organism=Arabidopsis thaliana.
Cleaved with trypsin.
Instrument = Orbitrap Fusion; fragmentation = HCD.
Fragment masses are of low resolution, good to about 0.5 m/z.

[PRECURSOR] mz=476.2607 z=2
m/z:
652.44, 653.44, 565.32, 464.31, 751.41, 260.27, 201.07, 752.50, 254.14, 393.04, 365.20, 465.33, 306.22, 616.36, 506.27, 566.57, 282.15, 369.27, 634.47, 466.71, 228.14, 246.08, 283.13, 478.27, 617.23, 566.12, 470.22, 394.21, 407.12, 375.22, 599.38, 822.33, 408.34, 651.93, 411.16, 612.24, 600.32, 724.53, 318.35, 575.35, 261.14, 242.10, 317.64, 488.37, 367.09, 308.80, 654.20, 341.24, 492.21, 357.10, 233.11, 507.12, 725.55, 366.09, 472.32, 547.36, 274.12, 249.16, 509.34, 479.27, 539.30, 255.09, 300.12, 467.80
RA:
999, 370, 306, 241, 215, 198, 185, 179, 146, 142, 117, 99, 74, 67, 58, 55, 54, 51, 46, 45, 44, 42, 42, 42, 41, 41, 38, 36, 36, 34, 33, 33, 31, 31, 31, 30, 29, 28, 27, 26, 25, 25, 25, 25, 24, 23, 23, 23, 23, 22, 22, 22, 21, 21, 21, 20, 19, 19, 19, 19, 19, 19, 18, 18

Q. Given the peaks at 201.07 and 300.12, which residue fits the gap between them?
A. Between the peaks lies a gap of 99.05, matching valine (V), for which the residue mass is 99.07.

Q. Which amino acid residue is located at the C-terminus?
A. Lysine, K.

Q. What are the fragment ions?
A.
mz,ion
201.07,b2
260.27,y2
282.15,b3-H2O
300.12,b3
369.27,b4-H2O
464.31,y4
465.33,y4 iso1
470.22,b5-H2O
488.37,b5
547.36,y5-H2O
565.32,y5
566.12,y5 iso1
652.44,y6
653.44,y6 iso1
751.41,y7

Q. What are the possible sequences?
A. EAVSTGFIK [almost certain, 99%]

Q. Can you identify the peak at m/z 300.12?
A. m/z: 300.12 | Ion: b3 | Description: the first 3 residues (EAV), charge 1+

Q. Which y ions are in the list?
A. y2, y4, y5, y6 and y7.

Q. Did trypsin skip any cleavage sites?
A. The peptide contains none.